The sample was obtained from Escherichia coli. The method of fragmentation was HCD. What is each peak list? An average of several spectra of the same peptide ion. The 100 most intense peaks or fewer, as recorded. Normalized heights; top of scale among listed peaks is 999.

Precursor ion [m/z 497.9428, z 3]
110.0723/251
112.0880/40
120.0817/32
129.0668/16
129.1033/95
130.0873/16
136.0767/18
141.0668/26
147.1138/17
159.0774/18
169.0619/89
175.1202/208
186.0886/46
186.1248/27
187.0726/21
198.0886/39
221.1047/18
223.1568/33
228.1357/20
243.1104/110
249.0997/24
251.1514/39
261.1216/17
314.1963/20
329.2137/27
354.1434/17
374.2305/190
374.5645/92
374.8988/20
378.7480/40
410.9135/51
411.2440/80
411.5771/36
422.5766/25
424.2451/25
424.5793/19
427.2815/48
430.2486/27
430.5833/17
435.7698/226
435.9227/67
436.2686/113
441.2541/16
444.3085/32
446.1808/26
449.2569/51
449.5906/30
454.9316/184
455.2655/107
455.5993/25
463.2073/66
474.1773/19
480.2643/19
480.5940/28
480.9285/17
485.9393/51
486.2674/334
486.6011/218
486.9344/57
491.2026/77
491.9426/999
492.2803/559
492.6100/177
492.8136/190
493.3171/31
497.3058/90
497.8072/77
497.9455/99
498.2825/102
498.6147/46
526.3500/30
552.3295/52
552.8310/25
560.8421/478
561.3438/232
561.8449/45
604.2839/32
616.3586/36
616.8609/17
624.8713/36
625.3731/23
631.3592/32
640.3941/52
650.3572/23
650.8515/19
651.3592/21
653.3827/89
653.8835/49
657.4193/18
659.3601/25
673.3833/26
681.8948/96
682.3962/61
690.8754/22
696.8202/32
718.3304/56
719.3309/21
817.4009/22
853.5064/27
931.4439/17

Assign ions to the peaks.
175.1202 is y1 +R, 444.3085 is y3 +LR, 657.4193 is y5 +NV, 329.2137 is y5^2, 378.7480 is y6^2 +V, 435.7698 is y7^2 +N, 560.8421 is y9^2 +HL, 624.8713 is y10^2 +Q, 653.3827 is y11^2 +G, 435.9227 is y11^3, 681.8948 is y12^2 +G, 454.9316 is y12^3, 187.0726 is b2 +EG, 659.3601 is b12^2, 314.1963 is y2-NH3, 427.2815 is y3-NH3, 526.3500 is y4-NH3, 640.3941 is y5-NH3, 853.5064 is y7-NH3, 552.3295 is y9-NH3^2, 616.3586 is y10-NH3^2, 673.3833 is y12-NH3^2, 169.0619 is b2-H2O, 354.1434 is b4-H2O, 491.2026 is b5-H2O, 604.2839 is b6-H2O, 718.3304 is b7-H2O, 817.4009 is b8-H2O, 931.4439 is b9-H2O, 650.3572 is b12-H2O^2, 159.0774 is a2, 491.9426 is precursor-H2O^3, 497.9455 is precursor^3, 186.0886 is int(GQ), 223.1568 is int(HL-CO), 228.1357 is int(LN), 243.1104 is int(GGQ), 251.1514 is int(HL), 441.2541 is int(LNVN), 110.0723 is immonium H, 112.0880 is immonium R-NH3, 436.2686 is y7^2+i, 455.2655 is y12^3+i, 455.5993 is y12^3+2i, 492.2803 is precursor-H2O^3+i, 492.6100 is precursor-H2O^3+2i, 498.2825 is precursor^3+i, 498.6147 is precursor^3+2i, 552.8310 is y9-NH3^2+i, 561.3438 is y9^2+i, 561.8449 is y9^2+2i, 616.8609 is y10-NH3^2+i, 625.3731 is y10^2+i, 650.8515 is b12-H2O^2+i, 651.3592 is b12-H2O^2+2i, 653.8835 is y11^2+i, 682.3962 is y12^2+i, 719.3309 is b7-H2O+i

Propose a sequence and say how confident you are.
EGGQHLNVNVLRR
Reliability: 99%
Other candidates: none in contention